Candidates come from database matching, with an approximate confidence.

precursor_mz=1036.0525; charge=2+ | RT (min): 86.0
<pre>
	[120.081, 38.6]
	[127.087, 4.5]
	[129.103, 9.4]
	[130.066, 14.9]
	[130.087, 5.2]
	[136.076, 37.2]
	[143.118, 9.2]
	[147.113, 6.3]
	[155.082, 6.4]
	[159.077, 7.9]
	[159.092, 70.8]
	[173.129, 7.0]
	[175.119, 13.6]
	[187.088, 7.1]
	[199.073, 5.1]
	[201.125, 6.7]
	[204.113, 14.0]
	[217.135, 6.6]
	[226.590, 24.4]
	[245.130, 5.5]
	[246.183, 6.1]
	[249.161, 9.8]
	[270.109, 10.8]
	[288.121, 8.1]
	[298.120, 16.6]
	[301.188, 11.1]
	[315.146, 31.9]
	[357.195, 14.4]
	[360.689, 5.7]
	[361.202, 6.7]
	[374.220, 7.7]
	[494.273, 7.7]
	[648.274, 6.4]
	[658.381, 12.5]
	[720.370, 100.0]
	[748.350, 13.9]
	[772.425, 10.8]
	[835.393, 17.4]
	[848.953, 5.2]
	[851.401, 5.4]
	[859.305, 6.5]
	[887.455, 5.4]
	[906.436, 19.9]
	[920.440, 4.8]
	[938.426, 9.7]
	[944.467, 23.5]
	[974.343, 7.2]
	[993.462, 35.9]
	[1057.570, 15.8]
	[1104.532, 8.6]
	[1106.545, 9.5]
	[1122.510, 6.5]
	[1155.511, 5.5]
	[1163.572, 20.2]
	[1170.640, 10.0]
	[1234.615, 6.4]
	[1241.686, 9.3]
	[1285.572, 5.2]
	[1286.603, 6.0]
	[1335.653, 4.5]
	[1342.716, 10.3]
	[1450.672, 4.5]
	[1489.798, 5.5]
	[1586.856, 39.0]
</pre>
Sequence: GLWQPFTALLGDNPSIDVK
Confidence: 0.99
Modifications: none
Error: +5.7 ppm
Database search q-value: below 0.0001
Neutral mass: 2070.090 Da
Residues the ladder does not order: G1-W3, P14-D17
Peaks accounted for:
- Imm-F, 120.08
- y1-H2O, 129.10
- y1-NH3, 130.09
- a2, 143.12
- y1, 147.11
- Imm-W, 159.09
- y2, 246.18
- b3, 357.20
- y6, 658.38
- y7, 772.43
- y16-H2O^2+, 848.95
- y8, 887.46
- y9, 944.47
- y10, 1057.57
- y11, 1170.64
- y12, 1241.69
- y13, 1342.72
- y14, 1489.80
- y15, 1586.86

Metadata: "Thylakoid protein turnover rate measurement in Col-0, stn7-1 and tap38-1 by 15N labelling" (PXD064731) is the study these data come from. The sample is from Arabidopsis thaliana. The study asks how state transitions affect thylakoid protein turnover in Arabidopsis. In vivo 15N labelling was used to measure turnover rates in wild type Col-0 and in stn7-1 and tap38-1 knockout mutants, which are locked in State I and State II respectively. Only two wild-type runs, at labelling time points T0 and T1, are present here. Sample details: strain: Col-0; genotype: wild type; treatment: 15N metabolic labelling. The protease here was trypsin. Instrument used: Orbitrap Exploris 240. Fragmentation used: HCD.